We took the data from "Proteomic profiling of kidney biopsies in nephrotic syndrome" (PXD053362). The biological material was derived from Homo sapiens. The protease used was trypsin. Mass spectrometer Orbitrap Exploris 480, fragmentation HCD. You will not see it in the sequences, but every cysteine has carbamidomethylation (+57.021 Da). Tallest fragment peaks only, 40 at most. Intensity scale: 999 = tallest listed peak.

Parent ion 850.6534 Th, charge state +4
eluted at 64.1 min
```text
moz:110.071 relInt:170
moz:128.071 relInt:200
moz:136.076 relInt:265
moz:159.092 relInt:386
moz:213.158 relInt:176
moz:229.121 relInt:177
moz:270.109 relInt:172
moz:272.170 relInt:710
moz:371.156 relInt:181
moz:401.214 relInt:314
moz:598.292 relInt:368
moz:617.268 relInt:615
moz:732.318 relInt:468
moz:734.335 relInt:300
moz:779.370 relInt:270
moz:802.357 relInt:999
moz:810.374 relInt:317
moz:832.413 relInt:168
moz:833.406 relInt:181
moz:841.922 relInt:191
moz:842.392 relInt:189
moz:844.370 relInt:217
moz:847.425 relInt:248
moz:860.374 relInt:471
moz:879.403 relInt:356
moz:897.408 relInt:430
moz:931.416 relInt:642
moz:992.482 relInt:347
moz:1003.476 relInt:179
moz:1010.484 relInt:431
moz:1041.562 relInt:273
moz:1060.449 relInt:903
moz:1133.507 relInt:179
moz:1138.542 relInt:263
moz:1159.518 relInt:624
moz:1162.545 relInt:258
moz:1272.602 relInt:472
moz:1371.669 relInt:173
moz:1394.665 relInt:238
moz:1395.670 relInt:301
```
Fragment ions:
272.17: y2 +PR
401.21: y3 +E
732.32: y6 +DTD
860.37: y7 +Q
931.42: y8 +A
1060.45: y9 +E
1159.52: y10 +V
1272.60: y11 +L
1371.67: y12 +V
1003.48: y18^2
810.37: b8
897.41: b9 +S
1010.48: b10 +L
1138.54: b11 +Q
598.29: b12^2 +G
1394.67: b14 +AQ
879.40: b9-18
992.48: b10-18
213.16: internal-VL
270.11: internal-PGD
371.16: internal-PGDT
110.07: Imm-H
136.08: Imm-Y
1395.67: b14 iso1
First choice: SGEVHTAQSLQGAQPGDTYTVLVEAQDTDEPR 90%
Elemental formula: C142H223N41O56
Calculated mass: 3398.5862 Da
Error: -0.5 ppm
Share of listed intensity explained: 65%
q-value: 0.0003
From protein: Cadherin-16 (CDH16, O75309)
Protein positions: 614-645
Precursor neutral mass: 3398.584 Da
Order taken from the database: S1-Q8, A13-Q14, P15-T20, D27-D29, P31-R32